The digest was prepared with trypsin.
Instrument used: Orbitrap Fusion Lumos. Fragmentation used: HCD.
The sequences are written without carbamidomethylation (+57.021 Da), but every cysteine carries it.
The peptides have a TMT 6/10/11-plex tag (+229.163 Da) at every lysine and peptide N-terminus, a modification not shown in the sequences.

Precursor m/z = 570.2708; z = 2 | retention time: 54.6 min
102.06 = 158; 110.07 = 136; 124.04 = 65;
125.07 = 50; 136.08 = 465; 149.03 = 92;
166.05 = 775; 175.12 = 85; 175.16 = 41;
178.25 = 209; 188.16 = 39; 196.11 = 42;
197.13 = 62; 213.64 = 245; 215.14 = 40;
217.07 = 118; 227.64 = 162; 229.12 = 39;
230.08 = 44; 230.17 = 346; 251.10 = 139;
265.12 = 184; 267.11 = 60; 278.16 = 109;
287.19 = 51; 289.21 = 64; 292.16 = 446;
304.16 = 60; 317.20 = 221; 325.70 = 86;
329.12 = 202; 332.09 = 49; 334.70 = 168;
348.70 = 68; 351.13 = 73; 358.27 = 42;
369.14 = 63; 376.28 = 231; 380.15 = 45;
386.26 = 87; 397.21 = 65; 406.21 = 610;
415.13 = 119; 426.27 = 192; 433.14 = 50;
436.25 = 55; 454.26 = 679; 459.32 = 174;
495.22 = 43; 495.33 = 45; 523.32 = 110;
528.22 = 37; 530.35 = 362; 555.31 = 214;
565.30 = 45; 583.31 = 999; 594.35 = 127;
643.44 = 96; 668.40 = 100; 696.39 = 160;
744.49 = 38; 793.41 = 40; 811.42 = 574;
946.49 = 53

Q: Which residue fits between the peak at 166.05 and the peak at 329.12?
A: The peaks are 163.07 apart, matching tyrosine (Y) with residue mass 163.06.

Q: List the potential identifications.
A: SHEIDYM[Oxidation]
Chance of being right: 99%

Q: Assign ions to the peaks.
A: 102.06: E immonium, 110.07: H immonium, 136.08: Y immonium, 166.05: y1, 229.12: internal ID, 230.17: cleaved tag, 265.12: y2-CH4SO, 267.11: internal HE, 289.21: a1, 317.20: b1, 329.12: y2, 348.70: b4 2+, 380.15: y3-CH4SO, 397.21: b5-H2O 2+, 406.21: b5 2+, 426.27: a2, 436.25: b2-H2O, 454.26: b2, 495.22: internal HEID, 555.31: a3, 565.30: b3-H2O, 583.31: b3, 668.40: a4, 696.39: b4, 793.41: b5-H2O, 811.42: b5

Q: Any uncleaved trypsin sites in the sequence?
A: No.

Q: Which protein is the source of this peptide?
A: Radical SAM domain protein (Dhaf_4178, B8FTU4), residues 323 to 329.

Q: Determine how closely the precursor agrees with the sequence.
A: Against the calculated m/z of 570.2657, the error is +9.0 ppm.